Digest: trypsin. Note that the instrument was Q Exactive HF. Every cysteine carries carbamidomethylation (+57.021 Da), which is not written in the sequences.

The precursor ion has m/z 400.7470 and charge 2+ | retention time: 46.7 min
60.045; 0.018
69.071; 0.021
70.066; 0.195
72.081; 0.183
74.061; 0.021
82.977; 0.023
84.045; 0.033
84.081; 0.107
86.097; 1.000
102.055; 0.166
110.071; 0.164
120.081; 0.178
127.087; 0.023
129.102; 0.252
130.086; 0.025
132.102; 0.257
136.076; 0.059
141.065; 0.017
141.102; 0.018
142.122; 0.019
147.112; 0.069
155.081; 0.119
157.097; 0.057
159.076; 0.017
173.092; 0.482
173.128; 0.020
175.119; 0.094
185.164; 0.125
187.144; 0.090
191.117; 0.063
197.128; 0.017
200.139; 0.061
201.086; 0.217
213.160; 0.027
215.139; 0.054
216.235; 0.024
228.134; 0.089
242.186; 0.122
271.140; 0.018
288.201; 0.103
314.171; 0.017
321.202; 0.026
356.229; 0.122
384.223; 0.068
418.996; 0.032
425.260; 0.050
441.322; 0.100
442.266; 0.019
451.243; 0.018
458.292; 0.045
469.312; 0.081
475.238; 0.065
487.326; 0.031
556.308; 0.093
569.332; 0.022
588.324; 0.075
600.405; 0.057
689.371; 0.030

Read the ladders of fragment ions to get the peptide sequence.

With m/z 400.7470 and charge 2+, the precursor has a neutral mass of 799.479 Da.

From the C-terminus, the y series, with water plus one proton (19.018) as its origin:
y1 132.102: +113.084 = L/I
y 487.326: +355.224 = unidentified residues
y 600.405: +113.079 = L/I
From the last y ion up to MH+: 200.08 = a gap, perhaps A + E

Starting from a proton (1.007), the b series reads from the N-terminus:
b2 201.086: +200.079 = a gap, perhaps A + E
b3 314.171: +113.085 = L/I
b4 442.266: +128.095 = K
b5 556.308: +114.042 = N
Last b -> MH+ - H2O (whole peptide): 226.17 = a mass that would fit L/I + L/I

From b 556.308, y 132.102 and the neutral mass: 113.08 = L/I

Combined: [gap 200.079]LKNLL. These steps give only the mass of each gap. Each L may be isoleucine.

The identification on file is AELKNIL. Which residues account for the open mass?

200.079: AE, 200.080 by calculation
Peptide mass: 799.480 Da (calculated).

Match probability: 0.95
Assigned peaks: 84.045 = Imm-E-H2O | 84.081 = Imm-K-NH3 | 86.097 = Imm-L/I | 102.055 = Imm-E | 132.102 = y1 | 173.092 = a2 | 200.139 = int. NI-CO | 201.086 = b2 | 228.134 = int. NI | 242.186 = int. LK | 314.171 = b3 | 356.229 = y6-H2O++ | 442.266 = b4 | 469.312 = y4-H2O | 487.326 = y4 | 556.308 = b5 | 600.405 = y5